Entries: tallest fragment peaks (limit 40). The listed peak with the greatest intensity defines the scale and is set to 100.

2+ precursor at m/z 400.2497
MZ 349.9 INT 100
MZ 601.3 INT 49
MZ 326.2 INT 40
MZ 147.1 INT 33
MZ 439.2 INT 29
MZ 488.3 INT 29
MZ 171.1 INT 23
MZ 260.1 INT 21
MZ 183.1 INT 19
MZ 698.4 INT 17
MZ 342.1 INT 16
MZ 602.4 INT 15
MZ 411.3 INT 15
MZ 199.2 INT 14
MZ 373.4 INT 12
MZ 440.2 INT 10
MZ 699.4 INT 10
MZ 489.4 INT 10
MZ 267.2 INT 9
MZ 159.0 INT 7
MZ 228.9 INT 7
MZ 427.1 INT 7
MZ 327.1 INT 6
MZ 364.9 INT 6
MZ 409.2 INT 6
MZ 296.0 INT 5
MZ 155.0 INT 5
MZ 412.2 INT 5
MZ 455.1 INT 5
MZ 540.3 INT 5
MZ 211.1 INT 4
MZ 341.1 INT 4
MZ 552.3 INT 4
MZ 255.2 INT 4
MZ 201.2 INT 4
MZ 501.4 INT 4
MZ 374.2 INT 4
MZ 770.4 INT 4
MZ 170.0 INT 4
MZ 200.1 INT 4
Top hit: TPLDILK (0.99)
Molecular formula: C37H66N8O11
Precursor mass error: -0.3 ppm
Matched intensity: 62%
Bonds covered: 6 of 6
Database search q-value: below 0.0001
From protein: Beta sliding clamp (dnaN, D6GSV8)
Species: Filifactor alocis
Order not fixed by the main ion series: none
Fragment annotation:
MZ 349.9 INT 100 y6(2+)
MZ 601.3 INT 49 y5
MZ 326.2 INT 40 unknown
MZ 147.1 INT 33 y1
MZ 439.2 INT 29 unknown
MZ 488.3 INT 29 y4
MZ 171.1 INT 23 a2
MZ 260.1 INT 21 y2
MZ 183.1 INT 19 unknown
MZ 698.4 INT 17 y6
MZ 342.1 INT 16 unknown
MZ 602.4 INT 15 y5 iso1
MZ 411.3 INT 15 unknown
MZ 199.2 INT 14 b2
MZ 373.4 INT 12 y3
MZ 440.2 INT 10 unknown
MZ 699.4 INT 10 y6 iso1
MZ 489.4 INT 10 y4 iso1
MZ 267.2 INT 9 unknown
MZ 159.0 INT 7 unknown
MZ 228.9 INT 7 unknown
MZ 427.1 INT 7 b4
MZ 327.1 INT 6 unknown
MZ 364.9 INT 6 unknown
MZ 409.2 INT 6 b4-H2O
MZ 296.0 INT 5 unknown
MZ 155.0 INT 5 unknown
MZ 412.2 INT 5 unknown
MZ 455.1 INT 5 unknown
MZ 540.3 INT 5 b5
MZ 211.1 INT 4 unknown
MZ 341.1 INT 4 unknown
MZ 552.3 INT 4 unknown
MZ 255.2 INT 4 unknown
MZ 201.2 INT 4 unknown
MZ 501.4 INT 4 unknown
MZ 374.2 INT 4 y3 iso1
MZ 770.4 INT 4 unknown
MZ 170.0 INT 4 unknown
MZ 200.1 INT 4 unknown

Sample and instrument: Species of origin: Filifactor alocis. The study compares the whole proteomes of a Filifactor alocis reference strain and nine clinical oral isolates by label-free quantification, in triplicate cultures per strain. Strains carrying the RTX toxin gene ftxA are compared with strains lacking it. Sample details: material: cells; medium: fastidious anaerobe agar; time: 3 days; extract: tryptic digest (PreOmics iST). Digestion was done with trypsin. The instrument was Orbitrap Fusion, and the fragmentation method was HCD. Low-resolution MS/MS; allow 0.5 m/z on fragment masses.